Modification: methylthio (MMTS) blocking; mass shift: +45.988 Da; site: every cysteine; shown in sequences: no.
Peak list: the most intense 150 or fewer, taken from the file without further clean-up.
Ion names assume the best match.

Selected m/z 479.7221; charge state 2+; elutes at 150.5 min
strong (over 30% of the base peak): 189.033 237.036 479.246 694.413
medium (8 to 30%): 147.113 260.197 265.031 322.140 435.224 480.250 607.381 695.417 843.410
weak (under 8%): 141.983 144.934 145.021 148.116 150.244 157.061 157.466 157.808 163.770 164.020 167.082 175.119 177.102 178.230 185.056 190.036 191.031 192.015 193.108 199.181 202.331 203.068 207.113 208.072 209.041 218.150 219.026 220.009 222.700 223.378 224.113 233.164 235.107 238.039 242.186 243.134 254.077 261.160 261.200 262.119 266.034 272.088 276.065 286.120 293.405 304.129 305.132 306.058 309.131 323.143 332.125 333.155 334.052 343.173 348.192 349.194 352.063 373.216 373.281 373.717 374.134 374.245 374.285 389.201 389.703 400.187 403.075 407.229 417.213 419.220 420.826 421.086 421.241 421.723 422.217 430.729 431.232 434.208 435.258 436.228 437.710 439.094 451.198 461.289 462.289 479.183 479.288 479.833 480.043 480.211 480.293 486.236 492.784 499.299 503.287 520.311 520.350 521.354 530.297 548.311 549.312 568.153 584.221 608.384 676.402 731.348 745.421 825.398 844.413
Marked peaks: 147.113 y1 +K, 260.197 y2 +I, 373.281 y3 +L, 520.350 y4 +F, 607.381 y5 +S, 694.413 y6 +S, 843.410 y7 +C, 265.031 b2 +N(+0.98)C, 352.063 b3 +S, 439.094 b4 +S, 242.186 y2-H2O, 676.402 y6-H2O, 825.398 y7-H2O, 334.052 b3-H2O, 421.086 b4-H2O, 568.153 b5-H2O, 237.036 a2, 207.113 int. SF-CO, 233.164 int. FL-CO, 235.107 int. SF, 261.160 int. FL, 304.129 int. SSF-H2O, 322.140 int. SSF, 348.192 int. SFL, 374.245 int. FLI, 435.224 int. SSFL, 148.116 y1 isotope, 238.039 a2 isotope, 261.200 y2 isotope, 266.034 b2 isotope, 305.132 int. SSF-H2O isotope, 323.143 int. SSF isotope, 349.194 int. SFL isotope, 436.228 int. SSFL isotope, 521.354 y4 isotope, 608.384 y5 isotope, 695.417 y6 isotope, 844.413 y7 isotope
Match: N(+0.98)CSSFLIK
Estimated probability: 0.99
Monoisotopic mass: 957.4300 Da | Precursor mass error: -0.3 ppm | Explained intensity: 51% | Backbone bonds with an ion: 7 of 7 | From protein: Large ribosomal subunit protein eL28 (Rpl28, P41105) | Residues: 12-19 | Protein's organism: Mus musculus | Neutral mass: 957.430 Da

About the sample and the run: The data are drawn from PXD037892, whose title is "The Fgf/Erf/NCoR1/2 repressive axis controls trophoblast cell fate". Species of origin: Mus musculus. The study asks how Fgf/Erk signalling inhibition in mouse trophoblast stem cells turns the repressor Erf into a partner of the NCoR1/2 co-repressor complex to drive differentiation. Flag-tagged Erf or Tbl1x was pulled down from nuclear extracts of PD0325901-treated cells and interactors were identified by mass spectrometry. These two runs are Tbl1x-3xFlag pull-downs after PD treatment. Protease for the digest: trypsin. Fragmented using HCD.